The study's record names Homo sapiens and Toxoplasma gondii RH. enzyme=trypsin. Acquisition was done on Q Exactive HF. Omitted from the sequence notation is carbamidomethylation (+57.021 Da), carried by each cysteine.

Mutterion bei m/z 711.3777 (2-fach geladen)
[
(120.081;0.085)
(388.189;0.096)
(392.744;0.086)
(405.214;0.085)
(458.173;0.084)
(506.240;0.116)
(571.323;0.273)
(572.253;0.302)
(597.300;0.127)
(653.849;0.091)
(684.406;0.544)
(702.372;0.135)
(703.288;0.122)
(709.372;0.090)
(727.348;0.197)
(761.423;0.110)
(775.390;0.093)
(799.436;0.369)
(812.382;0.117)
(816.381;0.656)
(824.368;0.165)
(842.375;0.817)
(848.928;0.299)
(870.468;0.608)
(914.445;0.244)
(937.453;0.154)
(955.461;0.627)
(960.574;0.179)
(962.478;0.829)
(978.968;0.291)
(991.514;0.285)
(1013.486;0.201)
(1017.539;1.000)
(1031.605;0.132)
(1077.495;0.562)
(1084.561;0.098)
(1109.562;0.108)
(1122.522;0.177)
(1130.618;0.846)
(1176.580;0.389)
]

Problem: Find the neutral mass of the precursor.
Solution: Take the m/z, subtract 1.00728, multiply what remains by 2, and you get 1420.741 Da.

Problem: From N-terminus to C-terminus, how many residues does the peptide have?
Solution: Its length is 12 residues.

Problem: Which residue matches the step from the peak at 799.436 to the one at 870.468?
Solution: Observed difference: 71.032. Matching residue: alanine (A). Residue mass: 71.037.

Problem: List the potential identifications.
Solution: QYLFADLPVEAR - 0.99

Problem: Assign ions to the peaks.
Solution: 120.08 -> F immonium | 388.19 -> b3-NH3 | 405.21 -> b3 | 571.32 -> y5 | 684.41 -> y6 | 702.37 -> parent-H2O(2+) | 799.44 -> y7 | 870.47 -> y8 | 1017.54 -> y9 | 1130.62 -> y10 | 1176.58 -> b10

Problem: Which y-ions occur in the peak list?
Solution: y5, y6, y7, y8, y9 and y10.